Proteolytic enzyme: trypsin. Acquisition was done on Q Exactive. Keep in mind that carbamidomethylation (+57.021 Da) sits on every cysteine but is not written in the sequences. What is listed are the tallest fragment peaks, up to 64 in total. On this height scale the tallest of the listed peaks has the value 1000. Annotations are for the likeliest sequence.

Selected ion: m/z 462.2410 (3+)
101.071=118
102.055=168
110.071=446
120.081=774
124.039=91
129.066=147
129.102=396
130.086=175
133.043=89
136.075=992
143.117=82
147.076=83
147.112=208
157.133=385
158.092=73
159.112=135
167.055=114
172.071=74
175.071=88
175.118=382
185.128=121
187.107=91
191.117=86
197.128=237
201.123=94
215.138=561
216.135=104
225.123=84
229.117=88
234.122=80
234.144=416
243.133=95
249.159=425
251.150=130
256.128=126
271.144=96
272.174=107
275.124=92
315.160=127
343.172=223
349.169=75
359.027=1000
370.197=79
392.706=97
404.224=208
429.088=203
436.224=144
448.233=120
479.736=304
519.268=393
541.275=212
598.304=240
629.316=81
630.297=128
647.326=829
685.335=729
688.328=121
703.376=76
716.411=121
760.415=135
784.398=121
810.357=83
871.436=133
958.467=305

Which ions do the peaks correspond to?
175.118 y1 +R; 404.224 y4 +GTA; 271.144 y5^2+ +H; 598.304 y6 +G; 685.335 y7 +S; 343.172 y7^2+; 784.398 y8 +V; 392.706 y8^2+; 871.436 y9 +S; 436.224 y9^2+; 958.467 y10 +S; 479.736 y10^2+; 243.133 b2 +EI; 158.092 y1-NH3; 225.123 b2-H2O; 102.055 a1; 215.138 a2; 110.071 immonium H

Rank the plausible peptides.
#1 EIAISSVSGHGTAR | 90%

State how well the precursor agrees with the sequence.
theoretical_mz=462.2442; error=-6.8 ppm.